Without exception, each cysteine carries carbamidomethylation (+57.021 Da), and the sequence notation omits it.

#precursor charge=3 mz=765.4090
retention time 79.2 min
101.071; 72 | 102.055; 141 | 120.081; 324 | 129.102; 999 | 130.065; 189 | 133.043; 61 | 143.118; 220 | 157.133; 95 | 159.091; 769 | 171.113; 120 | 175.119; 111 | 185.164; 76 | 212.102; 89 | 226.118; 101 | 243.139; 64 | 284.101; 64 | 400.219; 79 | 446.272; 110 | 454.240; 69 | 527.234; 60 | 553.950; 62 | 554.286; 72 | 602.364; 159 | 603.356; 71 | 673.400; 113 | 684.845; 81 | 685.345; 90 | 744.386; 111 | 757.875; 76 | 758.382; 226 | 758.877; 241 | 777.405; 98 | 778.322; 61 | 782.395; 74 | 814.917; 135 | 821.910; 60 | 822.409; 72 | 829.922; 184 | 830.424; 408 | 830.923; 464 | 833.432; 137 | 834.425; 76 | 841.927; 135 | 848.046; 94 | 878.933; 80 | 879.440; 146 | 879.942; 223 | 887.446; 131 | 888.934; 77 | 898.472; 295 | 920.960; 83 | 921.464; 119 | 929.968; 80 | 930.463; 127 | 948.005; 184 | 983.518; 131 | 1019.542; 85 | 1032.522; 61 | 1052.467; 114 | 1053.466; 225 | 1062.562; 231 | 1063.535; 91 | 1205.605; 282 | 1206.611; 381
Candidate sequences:
1. AVSAAVLETMIGEHAVSPDLKR (confidence 0.80)
2. AVSAAVLETMIGEHAVSPDIKR (confidence 0.10)
The sequence fits with Ile and with Leu.
Precursor neutral mass: 2293.205 Da
Explained peaks for the leading candidate:
ion	m/z
y1 +R	175.119
y14++	777.405
y15++ +E	841.927
y16++ +L	898.472
y17++ +V	948.005
y18++ +A	983.518
y20++ +SA	1062.562
b2 +AV	171.113
b5 +SAA	400.219
a2	143.118
immonium E	102.055

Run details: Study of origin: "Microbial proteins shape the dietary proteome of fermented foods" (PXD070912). The sample: material: tempeh; extract: SDS lysate, S-Trap tryptic peptides. Proteolysis was carried out with trypsin. Peptides were fragmented with HCD and the spectra were recorded on Orbitrap Exploris 480.